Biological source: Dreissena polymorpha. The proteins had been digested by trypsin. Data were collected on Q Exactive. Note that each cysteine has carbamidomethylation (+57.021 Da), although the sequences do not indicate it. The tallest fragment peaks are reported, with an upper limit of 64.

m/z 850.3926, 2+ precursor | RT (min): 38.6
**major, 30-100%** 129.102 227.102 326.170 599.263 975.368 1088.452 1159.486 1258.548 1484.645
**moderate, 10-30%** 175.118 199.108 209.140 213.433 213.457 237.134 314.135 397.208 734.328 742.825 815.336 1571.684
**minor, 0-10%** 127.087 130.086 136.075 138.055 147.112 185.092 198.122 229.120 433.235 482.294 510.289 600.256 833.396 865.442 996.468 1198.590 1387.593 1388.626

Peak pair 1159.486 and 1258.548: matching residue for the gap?
The residue matching the gap of 99.062 is valine (V), residue mass 99.068.

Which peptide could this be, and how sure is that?
KSPEVALCTDCYTR - firm, 99%

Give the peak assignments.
{"136.075": "imm Y", "175.118": "y1", "185.092": "internal SP", "198.122": "b2-H2O", "199.108": "b2-NH3", "227.102": "internal PE", "229.120": "internal EV", "314.135": "internal SPE", "326.170": "internal PEV", "397.208": "internal PEVA", "510.289": "internal PEVAL", "599.263": "y4", "734.328": "y12-NH3^2", "742.825": "y12^2", "815.336": "y6", "975.368": "y7", "1088.452": "y8", "1159.486": "y9", "1258.548": "y10", "1387.593": "y11", "1484.645": "y12", "1571.684": "y13"}

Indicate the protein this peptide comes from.
RING-type E3 ubiquitin transferase (DPMN_118837, A0A9D4GKV6), residues 104 to 117 (not unique: other genes encoding it, 1).

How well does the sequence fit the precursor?
Against the calculated m/z of 850.3925, the error is +0.1 ppm.